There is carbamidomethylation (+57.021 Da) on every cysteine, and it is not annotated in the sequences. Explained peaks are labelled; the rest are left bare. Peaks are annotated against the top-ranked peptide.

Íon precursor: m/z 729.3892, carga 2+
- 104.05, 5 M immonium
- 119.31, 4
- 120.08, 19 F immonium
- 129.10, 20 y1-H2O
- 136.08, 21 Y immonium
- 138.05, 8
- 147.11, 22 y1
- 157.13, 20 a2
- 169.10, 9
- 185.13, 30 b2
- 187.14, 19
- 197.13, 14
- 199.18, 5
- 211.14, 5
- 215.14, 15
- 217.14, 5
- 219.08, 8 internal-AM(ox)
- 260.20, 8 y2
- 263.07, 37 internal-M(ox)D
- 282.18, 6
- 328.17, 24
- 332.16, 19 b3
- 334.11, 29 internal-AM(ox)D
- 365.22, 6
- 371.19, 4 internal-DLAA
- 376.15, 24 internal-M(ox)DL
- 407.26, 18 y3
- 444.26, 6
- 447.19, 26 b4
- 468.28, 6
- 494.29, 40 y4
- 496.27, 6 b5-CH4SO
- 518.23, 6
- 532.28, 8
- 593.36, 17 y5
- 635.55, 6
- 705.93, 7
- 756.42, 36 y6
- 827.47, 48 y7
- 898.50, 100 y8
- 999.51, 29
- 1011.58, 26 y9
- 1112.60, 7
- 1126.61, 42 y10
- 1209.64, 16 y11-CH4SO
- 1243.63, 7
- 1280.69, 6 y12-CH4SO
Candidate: IAM(ox)DLAAYVSFLK
Confidence: very high
Close rivals: -
Mass error: +0.2 ppm
Matched intensity: 76%
Bonds covered: 11 of 12
Protein: Chemotaxis protein (NAMH_1397, B9L601)
Location: 173-185
Measured neutral mass: 1456.764 Da

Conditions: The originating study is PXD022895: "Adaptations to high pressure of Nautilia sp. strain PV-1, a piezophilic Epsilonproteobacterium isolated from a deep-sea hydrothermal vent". Sample source (organism): Nautilia sp. PV-1. The sample: strain: PV-1; material: cells; genome: NZ_CP026530. Proteins were proteolysed with trypsin. Data were collected on Q Exactive HF.